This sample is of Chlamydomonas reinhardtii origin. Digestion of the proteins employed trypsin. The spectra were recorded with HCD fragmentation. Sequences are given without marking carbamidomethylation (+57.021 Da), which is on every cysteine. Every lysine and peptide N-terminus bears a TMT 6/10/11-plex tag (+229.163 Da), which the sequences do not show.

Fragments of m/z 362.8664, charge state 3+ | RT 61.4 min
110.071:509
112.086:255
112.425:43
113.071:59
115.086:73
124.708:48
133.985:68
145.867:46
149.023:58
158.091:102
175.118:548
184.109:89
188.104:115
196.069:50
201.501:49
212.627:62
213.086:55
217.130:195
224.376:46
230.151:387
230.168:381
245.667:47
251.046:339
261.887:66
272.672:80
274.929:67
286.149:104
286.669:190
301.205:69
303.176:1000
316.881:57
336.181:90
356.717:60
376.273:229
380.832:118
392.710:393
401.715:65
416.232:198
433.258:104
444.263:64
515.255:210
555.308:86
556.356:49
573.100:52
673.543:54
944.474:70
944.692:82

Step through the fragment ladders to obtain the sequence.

Precursor at m/z 362.8664 and 3+, hence neutral mass 1085.577 Da.

For the y series, read from the C-terminus and start from water plus a proton (19.018):
y1 175.118: +156.100 = R
y2 303.176: +128.058 = Q
y4 515.255: +212.079 = a gap that fits D + P (order open)
From the last y ion to the intact peptide (MH+): 571.33 = a gap that fits R + W, after taking off the terminal +229.16 (order open)

b series (read from the N-terminus; start 1.007, a proton):
b1 301.205: +300.198 = A with the terminal +229.16
b2 416.232: +115.027 = D

From b 416.232, y 515.255 and the neutral mass: 156.10 = R

Combined: ADR[gap 212.079]QR. These steps give only the mass of each gap.

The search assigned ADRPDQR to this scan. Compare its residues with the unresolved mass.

212.079 Da is PD, whose residues add up to 212.080.
Its calculated mass is 1085.578 Da, and the precursor gives 1085.577.

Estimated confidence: 0.95
Annotation:
ion	m/z
y1	175.118
y2	303.176
y4	515.255
y5²⁺	336.181
b1	301.205
b2	416.232
b3²⁺	286.669
b5²⁺	392.710
y1-NH3	158.091
y2-NH3	286.149
b3-NH3	555.308
internal PD	213.086
Imm-R-NH3	112.086
cleaved tag	230.168